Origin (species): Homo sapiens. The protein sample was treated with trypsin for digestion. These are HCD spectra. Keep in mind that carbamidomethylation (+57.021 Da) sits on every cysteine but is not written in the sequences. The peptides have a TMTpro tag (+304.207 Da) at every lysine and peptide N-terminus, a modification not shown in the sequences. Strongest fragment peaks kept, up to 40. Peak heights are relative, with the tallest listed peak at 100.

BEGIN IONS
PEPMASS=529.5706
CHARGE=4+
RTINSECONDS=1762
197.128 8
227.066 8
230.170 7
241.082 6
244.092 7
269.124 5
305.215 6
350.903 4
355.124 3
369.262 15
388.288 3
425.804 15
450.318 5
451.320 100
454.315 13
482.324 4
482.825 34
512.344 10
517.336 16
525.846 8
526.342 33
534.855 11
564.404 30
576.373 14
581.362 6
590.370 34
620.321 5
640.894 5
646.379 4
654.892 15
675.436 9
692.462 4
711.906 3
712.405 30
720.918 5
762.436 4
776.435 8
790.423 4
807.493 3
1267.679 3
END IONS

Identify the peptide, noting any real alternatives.
KLGGSQEDQIK (almost certain)

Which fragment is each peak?
internal DQ at 244.092 | whole tag at 305.215 | b1^2+ at 369.262 | b2^2+ at 425.804 | y1 at 451.320 | b3^2+ at 454.315 | b4^2+ at 482.825 | b5-18^2+ at 517.336 | b5^2+ at 526.342 | y2 at 564.404 | b6-18^2+ at 581.362 | b6^2+ at 590.370 | b7-17^2+ at 646.379 | b7^2+ at 654.892 | y3-17 at 675.436 | y3 at 692.462 | b8^2+ at 712.405 | b9^2+ at 776.435 | y4 at 807.493

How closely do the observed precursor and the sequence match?
Expected m/z 529.5702; deviation +0.8 ppm.

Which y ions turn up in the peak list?
y1, y2, y3 and y4.

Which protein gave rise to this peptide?
Transaldolase (TALDO1, P37837), residues 71 to 81.